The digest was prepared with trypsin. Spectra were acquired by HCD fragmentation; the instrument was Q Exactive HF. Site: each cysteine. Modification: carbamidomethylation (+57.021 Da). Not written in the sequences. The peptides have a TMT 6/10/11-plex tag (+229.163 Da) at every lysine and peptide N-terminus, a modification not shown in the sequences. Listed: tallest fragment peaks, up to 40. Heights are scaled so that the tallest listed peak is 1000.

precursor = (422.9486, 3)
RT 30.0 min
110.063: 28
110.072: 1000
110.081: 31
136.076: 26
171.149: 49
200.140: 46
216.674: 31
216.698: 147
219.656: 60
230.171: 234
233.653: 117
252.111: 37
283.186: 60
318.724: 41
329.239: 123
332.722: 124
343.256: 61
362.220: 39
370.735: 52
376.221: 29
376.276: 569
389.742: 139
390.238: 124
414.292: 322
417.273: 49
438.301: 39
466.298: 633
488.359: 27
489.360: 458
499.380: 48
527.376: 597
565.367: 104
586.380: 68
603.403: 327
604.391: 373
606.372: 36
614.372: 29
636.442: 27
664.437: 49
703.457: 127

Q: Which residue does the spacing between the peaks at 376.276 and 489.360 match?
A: The gap equals 113.084 and corresponds to leucine or isoleucine (L/I), which has a residue mass of 113.084.

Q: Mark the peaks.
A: y1 +K = 376.276 | y2 +I = 489.360 | y3 +N = 603.403 | y4++ +H = 370.735 | b1 +L = 343.256 | b2 +A = 414.292 | b3 +L = 527.376 | b4 +H = 664.437 | b4++ = 332.722 | b5++ +N = 389.742 | y3-NH3 = 586.380 | y4-NH3++ = 362.220 | a3 = 499.380 | a4 = 636.442 | prec-NH3+++ = 417.273 | internal HN = 252.111 | Imm-H = 110.072 | whole tag = 230.171

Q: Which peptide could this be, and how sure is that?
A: LALHNIK 99%

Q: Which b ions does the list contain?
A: b1, b2, b3, b4 and b5.